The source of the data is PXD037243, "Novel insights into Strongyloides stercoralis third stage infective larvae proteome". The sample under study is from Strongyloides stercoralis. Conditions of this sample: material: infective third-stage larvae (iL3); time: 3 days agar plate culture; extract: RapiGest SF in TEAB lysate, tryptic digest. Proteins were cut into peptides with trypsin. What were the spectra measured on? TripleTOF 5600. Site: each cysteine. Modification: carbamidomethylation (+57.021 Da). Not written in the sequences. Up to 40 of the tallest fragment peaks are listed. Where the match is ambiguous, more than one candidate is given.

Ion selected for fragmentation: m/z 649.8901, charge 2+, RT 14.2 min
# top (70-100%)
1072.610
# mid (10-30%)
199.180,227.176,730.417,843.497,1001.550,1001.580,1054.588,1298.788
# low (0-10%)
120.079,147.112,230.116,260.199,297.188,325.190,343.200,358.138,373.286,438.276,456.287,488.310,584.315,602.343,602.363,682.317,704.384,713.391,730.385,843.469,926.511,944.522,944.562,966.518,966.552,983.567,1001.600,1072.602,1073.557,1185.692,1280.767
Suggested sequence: LLAGTIQNDILK
Probability correct: 99%
Matched intensity: 46% | Cleavages seen: 10 of 11 | From protein: methylmalonyl-CoA mutase (A0A0K0EKK3) | Residues: 203-214 | Protein's organism: Strongyloides stercoralis | Residues the ladder does not order: G4-T5
Ions assigned:
147.112	y1
199.180	a2
227.176	b2
230.116	internal AGT
260.199	y2
325.190	internal TIQ-H2O
343.200	internal TIQ
358.138	internal QND
373.286	y3
438.276	b5-H2O
456.287	b5
488.310	y4
602.343	y5
713.391	y6-NH3
730.417	y6
843.497	y7
926.511	b9
983.567	y9-H2O
1001.550	y9
1054.588	y10-H2O
1072.602	y10
1185.692	y11